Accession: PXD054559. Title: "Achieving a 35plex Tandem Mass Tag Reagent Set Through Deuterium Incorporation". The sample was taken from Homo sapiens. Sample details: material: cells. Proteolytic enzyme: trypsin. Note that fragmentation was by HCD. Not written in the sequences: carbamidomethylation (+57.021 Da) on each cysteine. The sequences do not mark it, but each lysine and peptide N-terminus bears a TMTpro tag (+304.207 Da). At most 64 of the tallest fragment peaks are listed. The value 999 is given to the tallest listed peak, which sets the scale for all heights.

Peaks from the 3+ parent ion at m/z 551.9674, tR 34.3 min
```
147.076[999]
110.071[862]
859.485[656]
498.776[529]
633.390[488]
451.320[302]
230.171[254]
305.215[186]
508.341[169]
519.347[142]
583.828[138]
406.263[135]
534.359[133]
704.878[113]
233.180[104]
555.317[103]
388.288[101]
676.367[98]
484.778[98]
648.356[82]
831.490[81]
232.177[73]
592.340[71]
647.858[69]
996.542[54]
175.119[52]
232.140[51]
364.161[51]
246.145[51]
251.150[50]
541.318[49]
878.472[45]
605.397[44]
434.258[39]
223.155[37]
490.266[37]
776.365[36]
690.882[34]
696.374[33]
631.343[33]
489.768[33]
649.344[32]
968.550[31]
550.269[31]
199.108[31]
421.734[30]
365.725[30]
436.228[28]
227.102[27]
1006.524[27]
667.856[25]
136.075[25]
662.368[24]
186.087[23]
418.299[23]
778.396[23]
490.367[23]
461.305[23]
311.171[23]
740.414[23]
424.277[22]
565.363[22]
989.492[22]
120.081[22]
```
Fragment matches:
147.076 → y1
246.145 → y2
406.263 → b1
519.347 → b2
633.390 → b3
859.485 → b5
996.542 → b6
498.776 → b6++
555.317 → b7++
583.828 → b8++
647.858 → b9++
676.367 → b10++
704.878 → b11++
489.768 → b6-H2O++
490.266 → b6-NH3++
667.856 → b10-NH3++
605.397 → a3
831.490 → a5
968.550 → a6
186.087 → internal GQ
199.108 → internal PE-CO
223.155 → internal HL-CO
227.102 → internal PE
251.150 → internal HL
364.161 → internal PEH
436.228 → internal HLGQ
110.071 → immonium H
305.215 → cleaved tag
648.356 → b9++ 13C
Top hit: TLNPEHLGQGGVQ (confidence 99%)
PTMs: only the fixed ones
Precursor mass error: -0.2 ppm
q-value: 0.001
Observed mass: 1652.880 Da